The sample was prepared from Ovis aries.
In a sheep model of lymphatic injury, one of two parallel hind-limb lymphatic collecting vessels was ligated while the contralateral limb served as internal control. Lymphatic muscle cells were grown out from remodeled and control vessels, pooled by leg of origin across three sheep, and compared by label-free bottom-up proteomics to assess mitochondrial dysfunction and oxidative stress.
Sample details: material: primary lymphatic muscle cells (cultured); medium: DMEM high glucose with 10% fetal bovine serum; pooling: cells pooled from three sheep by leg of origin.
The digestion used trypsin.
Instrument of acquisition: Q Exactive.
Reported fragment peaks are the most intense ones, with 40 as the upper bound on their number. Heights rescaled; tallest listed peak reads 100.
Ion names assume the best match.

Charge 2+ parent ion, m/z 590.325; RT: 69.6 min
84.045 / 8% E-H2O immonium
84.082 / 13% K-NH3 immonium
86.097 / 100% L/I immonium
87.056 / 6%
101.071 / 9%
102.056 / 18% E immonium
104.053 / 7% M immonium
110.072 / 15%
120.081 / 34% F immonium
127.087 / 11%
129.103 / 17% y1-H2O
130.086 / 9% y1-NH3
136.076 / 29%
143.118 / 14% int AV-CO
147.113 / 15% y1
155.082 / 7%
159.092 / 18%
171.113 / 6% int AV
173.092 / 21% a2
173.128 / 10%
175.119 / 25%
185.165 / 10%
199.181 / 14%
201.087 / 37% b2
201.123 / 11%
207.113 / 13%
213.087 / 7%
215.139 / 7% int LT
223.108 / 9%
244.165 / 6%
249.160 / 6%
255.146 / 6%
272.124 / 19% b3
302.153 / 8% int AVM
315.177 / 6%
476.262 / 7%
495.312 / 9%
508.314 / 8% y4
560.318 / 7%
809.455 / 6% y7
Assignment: AEAVMAVFLTK 99%
Modified residues: none
Formula: C54H90N12O15S
Explained intensity: 59%
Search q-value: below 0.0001